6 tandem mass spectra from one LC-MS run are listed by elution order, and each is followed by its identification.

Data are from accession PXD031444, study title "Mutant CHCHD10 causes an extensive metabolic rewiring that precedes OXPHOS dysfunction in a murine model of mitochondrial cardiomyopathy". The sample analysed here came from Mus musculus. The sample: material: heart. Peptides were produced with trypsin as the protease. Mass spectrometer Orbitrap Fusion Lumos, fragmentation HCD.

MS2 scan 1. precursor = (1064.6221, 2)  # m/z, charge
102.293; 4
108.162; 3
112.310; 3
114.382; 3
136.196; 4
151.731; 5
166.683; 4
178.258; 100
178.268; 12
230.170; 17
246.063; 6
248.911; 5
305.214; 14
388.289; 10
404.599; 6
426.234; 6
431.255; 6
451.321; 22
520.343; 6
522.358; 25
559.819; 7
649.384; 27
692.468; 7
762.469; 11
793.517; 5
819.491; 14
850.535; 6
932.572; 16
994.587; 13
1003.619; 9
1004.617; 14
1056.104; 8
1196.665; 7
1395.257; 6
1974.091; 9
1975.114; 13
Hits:
1) K[TMTpro]SEIGIAMGSGTAVAK[TMTpro]: 95%
Error: +3.7 ppm | Protein match: Sarcoplasmic/endoplasmic reticulum calcium ATPase 2 (Atp2a2, O55143)
Fragment ions: 305.214 is cleaved tag; 451.321 is y1; 520.343 is b2; 522.358 is y2; 649.384 is b3; 692.468 is y4; 762.469 is b4; 793.517 is y5; 819.491 is b5; 850.535 is y6; 932.572 is b6; 994.587 is y8; 1003.619 is b7; 1056.104 is precursor-NH3++; 1196.665 is y10

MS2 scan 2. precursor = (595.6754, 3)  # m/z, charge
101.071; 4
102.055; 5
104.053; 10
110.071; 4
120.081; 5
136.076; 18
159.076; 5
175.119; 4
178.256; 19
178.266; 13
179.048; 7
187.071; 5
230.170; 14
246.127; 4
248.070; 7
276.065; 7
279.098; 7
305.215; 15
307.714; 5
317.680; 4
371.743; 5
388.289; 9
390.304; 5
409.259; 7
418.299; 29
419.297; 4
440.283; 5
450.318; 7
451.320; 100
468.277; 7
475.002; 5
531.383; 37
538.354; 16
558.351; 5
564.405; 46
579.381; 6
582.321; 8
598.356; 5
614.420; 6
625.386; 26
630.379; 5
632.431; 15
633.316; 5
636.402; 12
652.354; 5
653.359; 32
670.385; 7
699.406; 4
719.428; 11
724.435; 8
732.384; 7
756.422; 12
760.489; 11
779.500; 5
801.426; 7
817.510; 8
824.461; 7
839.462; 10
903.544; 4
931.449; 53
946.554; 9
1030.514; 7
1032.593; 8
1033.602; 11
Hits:
1) [TMTpro]-LITQGEN[Deamidated]C[Carbamidomethyl]IK[TMTpro]: 90%
Error: +2.5 ppm | Protein match: Complement C3 (C3, P01027)
Fragment ions: 101.071 is imm. Q; 102.055 is imm. E; 305.215 is cleaved tag; 390.304 is a1; 418.299 is b1; 451.320 is y1; 531.383 is b2; 564.405 is y2; 614.420 is b3-H2O; 632.431 is b3; 724.435 is y3; 760.489 is b4; 817.510 is b5; 839.462 is y4; 946.554 is b6

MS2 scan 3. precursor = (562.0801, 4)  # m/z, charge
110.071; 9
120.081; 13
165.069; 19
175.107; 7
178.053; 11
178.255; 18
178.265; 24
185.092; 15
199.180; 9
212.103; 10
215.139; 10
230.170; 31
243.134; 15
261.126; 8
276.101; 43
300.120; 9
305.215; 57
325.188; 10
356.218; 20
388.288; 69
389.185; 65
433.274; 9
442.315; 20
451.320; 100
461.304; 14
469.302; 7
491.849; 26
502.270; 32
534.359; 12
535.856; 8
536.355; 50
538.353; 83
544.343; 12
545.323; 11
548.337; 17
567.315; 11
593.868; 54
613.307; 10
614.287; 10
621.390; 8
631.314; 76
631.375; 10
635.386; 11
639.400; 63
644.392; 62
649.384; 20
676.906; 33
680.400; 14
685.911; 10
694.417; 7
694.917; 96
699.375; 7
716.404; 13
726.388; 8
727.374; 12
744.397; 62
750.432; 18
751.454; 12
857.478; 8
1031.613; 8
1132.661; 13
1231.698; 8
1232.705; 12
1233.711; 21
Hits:
1) M[Oxidation]QLLEIITTDK[TMTpro]TSK[TMTpro]: 99%
Error: +0.7 ppm | Protein match: Trifunctional enzyme subunit alpha, mitochondrial (Hadha, Q8BMS1)
Fragment ions: 212.103 is b2-CH4SO; 215.139 is internal-IT; 243.134 is internal-LE; 276.101 is b2; 305.215 is cleaved tag; 325.188 is b3-CH4SO; 356.218 is internal-LLE; 389.185 is b3; 451.320 is y1; 469.302 is internal-LLEI; 502.270 is b4; 534.359 is internal-K[TMTpro]T; 536.355 is y4++; 538.353 is y2; 548.337 is internal-DK[TMTpro]; 567.315 is b5-CH4SO; 593.868 is y5++; 613.307 is b5-H2O; 614.287 is b5-NH3; 621.390 is y3-H2O; 631.314 is b5; 631.375 is internal-TDK[TMTpro]-H2O; 635.386 is y6-H2O++; 639.400 is y3; 644.392 is y6++; 649.384 is internal-TDK[TMTpro]; 680.400 is b6-CH4SO; 685.911 is y7-H2O++; 694.917 is y7++; 716.404 is a6; 726.388 is b6-H2O; 727.374 is b6-NH3; 744.397 is b6; 750.432 is internal-TTDK[TMTpro]; 751.454 is y8++; 857.478 is b7

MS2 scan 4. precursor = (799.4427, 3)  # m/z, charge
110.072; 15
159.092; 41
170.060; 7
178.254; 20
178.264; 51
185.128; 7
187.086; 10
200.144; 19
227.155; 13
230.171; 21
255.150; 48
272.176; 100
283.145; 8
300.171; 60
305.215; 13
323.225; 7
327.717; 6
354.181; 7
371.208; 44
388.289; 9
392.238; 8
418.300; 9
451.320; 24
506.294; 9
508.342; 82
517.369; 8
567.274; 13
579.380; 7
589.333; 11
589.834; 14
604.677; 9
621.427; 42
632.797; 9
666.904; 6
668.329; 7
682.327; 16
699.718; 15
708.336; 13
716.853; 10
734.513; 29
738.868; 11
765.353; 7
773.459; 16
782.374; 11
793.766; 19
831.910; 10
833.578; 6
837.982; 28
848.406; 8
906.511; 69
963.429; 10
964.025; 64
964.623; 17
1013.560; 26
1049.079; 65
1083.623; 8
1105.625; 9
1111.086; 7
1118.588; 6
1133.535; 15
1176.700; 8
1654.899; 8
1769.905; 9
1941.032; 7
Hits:
1) WLAVDHENVRPDMVLLGK[TMTpro]: 99%
Error: +2.3 ppm | Protein match: Ornithine aminotransferase, mitochondrial (Oat, P29758)
Fragment ions: 110.072 is imm. H; 159.092 is imm. W; 185.128 is internal-LA; 272.176 is a2; 300.171 is b2; 305.215 is cleaved tag; 371.208 is b3; 451.320 is y1; 508.342 is y2; 621.427 is y3; 666.904 is y9++; 699.718 is y16+++; 708.336 is b12-NH3++; 716.853 is b12++; 734.513 is y4; 773.459 is y11++; 782.374 is b13++; 793.766 is precursor-NH3+++; 831.910 is b14++; 833.578 is y5; 837.982 is y12++; 906.511 is y13++; 964.025 is y14++; 964.623 is y6; 1013.560 is y15++; 1049.079 is y16++; 1105.625 is y17++; 1176.700 is y8

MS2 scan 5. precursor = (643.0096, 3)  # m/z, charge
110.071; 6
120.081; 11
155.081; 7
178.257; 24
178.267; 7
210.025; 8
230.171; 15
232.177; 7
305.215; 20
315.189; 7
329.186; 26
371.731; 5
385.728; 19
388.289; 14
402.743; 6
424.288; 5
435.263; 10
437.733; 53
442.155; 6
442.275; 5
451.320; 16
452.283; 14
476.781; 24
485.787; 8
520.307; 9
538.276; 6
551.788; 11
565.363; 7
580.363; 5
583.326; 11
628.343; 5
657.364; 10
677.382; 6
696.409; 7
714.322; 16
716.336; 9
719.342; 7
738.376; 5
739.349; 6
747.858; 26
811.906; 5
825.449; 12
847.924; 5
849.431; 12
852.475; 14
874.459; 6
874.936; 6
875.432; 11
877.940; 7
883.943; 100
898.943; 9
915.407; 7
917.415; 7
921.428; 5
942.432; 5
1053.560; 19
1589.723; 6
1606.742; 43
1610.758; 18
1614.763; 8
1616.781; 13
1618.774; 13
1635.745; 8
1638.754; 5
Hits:
1) [TMTpro]-FMIELDGTENK[TMTpro] and a sodium ion in place of a proton (+21.982 Da), position not fixed by the fragments: 90%
Protein match: Beta-enolase (Eno3, P21550)
Fragment ions: 120.081 is imm. F; 305.215 is cleaved tag; 424.288 is a1; 437.733 is y5++; 451.320 is y1; 452.283 is b1; 551.788 is y7++; 565.363 is y2; 583.326 is b2; 696.409 is b3; 738.376 is y10++; 825.449 is b4; 874.459 is y5; 1053.560 is b6

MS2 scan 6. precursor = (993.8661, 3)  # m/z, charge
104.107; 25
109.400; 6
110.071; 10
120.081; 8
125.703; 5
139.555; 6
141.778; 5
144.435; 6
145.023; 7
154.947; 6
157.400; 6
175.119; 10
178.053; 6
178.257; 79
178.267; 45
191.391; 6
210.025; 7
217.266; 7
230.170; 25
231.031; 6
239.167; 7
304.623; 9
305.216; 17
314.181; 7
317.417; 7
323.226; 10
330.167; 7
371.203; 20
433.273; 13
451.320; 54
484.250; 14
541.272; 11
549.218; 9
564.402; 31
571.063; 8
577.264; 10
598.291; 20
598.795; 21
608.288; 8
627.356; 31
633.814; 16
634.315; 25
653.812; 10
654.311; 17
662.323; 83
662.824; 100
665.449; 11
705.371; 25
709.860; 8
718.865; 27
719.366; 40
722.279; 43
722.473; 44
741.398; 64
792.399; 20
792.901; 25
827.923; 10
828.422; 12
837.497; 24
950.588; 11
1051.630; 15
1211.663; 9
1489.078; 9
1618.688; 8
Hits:
1) [TMTpro]-QGHNPEGGNAGLFALC[Carbamidomethyl]TLDGTLK[TMTpro] picked at isotope +1: 99%
Protein match: KICSTOR complex protein ITFG2 (Itfg2, Q91WI7)
Fragment ions: 110.071 is imm. H; 120.081 is imm. F; 305.216 is cleaved tag; 314.181 is b3++; 330.167 is internal-TLD; 371.203 is b4++; 433.273 is b1; 451.320 is y1; 484.250 is b6++; 541.272 is b8++; 564.402 is y2; 598.291 is b9++; 598.795 is b9++ 13C; 627.356 is b3; 633.814 is b10++; 634.315 is b10++ 13C; 653.812 is b11-NH3++; 654.311 is b11-NH3++ 13C; 662.323 is b11++; 662.824 is b11++ 13C; 665.449 is y3; 709.860 is b12-H2O++; 718.865 is b12++; 719.366 is b12++ 13C; 722.473 is y4; 741.398 is b4; 792.399 is b13++; 792.901 is b13++ 13C; 827.923 is b14++; 828.422 is b14++ 13C; 837.497 is y5; 950.588 is y6; 1051.630 is y7; 1211.663 is y8